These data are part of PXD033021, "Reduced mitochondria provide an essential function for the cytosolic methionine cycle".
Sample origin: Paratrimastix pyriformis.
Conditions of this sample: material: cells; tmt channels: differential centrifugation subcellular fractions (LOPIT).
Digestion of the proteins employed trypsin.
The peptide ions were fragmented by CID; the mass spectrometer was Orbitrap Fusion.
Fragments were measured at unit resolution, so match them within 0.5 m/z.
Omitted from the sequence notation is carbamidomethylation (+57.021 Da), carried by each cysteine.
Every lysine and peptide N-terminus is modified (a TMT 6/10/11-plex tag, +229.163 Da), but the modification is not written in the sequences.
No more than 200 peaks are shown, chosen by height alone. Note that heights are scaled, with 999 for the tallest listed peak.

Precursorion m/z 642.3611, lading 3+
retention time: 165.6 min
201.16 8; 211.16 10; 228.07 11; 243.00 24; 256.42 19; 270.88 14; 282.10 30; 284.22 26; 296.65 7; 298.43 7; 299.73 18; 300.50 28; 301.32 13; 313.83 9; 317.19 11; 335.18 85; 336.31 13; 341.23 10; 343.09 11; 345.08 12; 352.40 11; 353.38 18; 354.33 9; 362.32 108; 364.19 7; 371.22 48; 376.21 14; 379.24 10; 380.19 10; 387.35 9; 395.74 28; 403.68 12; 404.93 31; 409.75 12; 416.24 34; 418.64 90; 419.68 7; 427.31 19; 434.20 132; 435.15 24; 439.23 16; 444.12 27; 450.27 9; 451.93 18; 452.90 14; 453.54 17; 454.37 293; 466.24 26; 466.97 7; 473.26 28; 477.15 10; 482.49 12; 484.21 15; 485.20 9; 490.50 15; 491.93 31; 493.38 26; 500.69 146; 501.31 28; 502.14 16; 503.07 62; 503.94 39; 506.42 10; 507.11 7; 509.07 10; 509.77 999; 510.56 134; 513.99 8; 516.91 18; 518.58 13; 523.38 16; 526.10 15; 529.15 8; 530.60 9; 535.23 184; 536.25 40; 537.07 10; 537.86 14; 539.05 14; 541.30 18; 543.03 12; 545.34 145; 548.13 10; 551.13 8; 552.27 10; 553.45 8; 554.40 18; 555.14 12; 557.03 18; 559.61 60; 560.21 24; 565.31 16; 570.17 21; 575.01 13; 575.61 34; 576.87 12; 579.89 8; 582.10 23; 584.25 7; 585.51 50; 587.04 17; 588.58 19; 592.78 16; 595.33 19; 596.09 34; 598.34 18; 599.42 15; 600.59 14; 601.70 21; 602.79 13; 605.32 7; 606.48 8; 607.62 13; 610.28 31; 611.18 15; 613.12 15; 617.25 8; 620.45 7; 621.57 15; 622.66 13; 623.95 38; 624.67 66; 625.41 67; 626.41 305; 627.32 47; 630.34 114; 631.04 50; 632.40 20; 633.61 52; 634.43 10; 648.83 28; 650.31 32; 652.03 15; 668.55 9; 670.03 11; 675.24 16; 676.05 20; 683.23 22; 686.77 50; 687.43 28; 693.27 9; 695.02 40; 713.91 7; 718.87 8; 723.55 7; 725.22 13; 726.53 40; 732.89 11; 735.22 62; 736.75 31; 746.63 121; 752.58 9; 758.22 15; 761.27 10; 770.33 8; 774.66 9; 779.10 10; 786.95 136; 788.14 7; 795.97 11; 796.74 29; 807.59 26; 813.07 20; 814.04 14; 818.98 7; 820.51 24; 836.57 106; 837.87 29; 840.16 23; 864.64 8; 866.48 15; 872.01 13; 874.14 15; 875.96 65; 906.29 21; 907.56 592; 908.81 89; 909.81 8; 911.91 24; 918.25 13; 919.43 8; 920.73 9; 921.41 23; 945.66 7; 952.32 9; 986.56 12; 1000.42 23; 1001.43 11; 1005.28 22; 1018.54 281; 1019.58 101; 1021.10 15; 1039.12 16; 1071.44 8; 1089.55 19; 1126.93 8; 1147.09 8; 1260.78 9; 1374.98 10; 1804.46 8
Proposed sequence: WPIPLAPWSLTVCR (confidence 99%)
Backbone bonds with an ion: 10 of 13
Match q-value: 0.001
Source protein: DUF4380 domain-containing protein (PAPYR_3142, A0ABQ8UMW6)
Position in protein: 135-148
Species: Paratrimastix pyriformis
Peak annotations: 509.77: y8^2+; 907.56: b6; 626.41: b3; 454.37: b6^2+; 1018.54: y8; 535.23: y4; 500.69: y8-H2O^2+; 545.34: y9^2+; 786.95: b12-H2O^2+; 434.20: y3; 746.63: b11^2+ or y13-H2O^2+; 630.34: y5-H2O or b9-H2O^2+; 362.32: b4^2+; 836.57: b5; 1019.58: y8 13C; 418.64: b5^2+; 335.18: y2; 875.96: b13^2+; 627.32: b3 13C; 596.09: b8^2+; 650.31: y11^2+; 435.15: y3 13C; 921.41: y7